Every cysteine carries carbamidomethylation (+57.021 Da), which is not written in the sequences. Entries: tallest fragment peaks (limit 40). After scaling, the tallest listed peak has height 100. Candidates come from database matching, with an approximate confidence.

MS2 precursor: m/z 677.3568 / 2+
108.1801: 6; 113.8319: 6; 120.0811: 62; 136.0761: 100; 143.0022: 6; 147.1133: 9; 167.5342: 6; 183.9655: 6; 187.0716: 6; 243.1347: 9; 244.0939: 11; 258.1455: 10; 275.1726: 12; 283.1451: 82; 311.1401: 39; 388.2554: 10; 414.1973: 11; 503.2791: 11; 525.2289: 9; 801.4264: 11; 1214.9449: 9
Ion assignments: 120.0811 is immonium F, 136.0761 is immonium Y, 147.1133 is y1, 187.0716 is internal EG, 243.1347 is internal LE, 244.0939 is internal QD, 258.1455 is y2-NH3, 275.1726 is y2, 283.1451 is a2, 311.1401 is b2, 388.2554 is y3, 414.1973 is internal GLQD, 503.2791 is y4
Proposed sequence: YFLEGLQDLQK (prob. 99%)
Elemental formula: C63H96N14O19; Matched intensity: 86%; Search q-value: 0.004; Order taken from the database: Y1-F2, L3-Q7

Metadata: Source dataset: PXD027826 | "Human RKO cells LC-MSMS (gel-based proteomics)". Identification of proteins interacting with PD-L1 in human RKO colorectal cancer cells, to find trafficking regulators of PD-L1. PD-L1 was immunoprecipitated from cell lysate, with IgG immunoprecipitation as a negative control, and the precipitates were analysed by gel-based LC-MS/MS. Sample conditions: organism: Homo sapiens; strain: RKO; material: cell lysate; treatment: IgG control pull-down; extract: immunoprecipitate, in-gel tryptic digest. Digestion protease: trypsin. The instrument in this experiment was LTQ Orbitrap Elite; ions were fragmented by HCD.